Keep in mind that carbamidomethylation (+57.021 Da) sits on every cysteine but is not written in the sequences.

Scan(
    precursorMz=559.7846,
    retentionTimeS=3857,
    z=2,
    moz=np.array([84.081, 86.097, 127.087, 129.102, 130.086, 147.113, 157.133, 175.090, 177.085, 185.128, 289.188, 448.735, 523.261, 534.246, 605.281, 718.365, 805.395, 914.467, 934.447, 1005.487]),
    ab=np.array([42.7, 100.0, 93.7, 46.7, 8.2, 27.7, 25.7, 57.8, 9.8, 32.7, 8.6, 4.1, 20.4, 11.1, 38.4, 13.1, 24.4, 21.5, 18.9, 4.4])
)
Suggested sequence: IAESLAACGAR
Confidence: 0.99
Mods: only the fixed ones
Elemental formula: C45H79N15O16S
Matched intensity: 44%
Bond coverage: 6 of 10
Residues whose order the peaks leave open: A7-R11
Fragment ions:
  534.246 y5
  605.281 y6
  718.365 y7
  805.395 y8
  934.447 y9
  1005.487 y10
  185.128 b2
  157.133 a2
  86.097 imm L/I

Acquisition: The sample was prepared from Pseudomonas putida KT2440. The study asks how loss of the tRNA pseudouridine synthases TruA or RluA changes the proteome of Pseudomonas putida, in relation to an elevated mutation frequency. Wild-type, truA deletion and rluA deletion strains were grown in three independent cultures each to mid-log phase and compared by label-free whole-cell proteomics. Conditions of this sample: strain: PaW85 (KT2440 isogenic); material: whole cells; genotype: wild type; medium: M9 glucose + casamino acids; time: mid-log phase. Protein digestion was performed with trypsin. The data come from LTQ Orbitrap XL.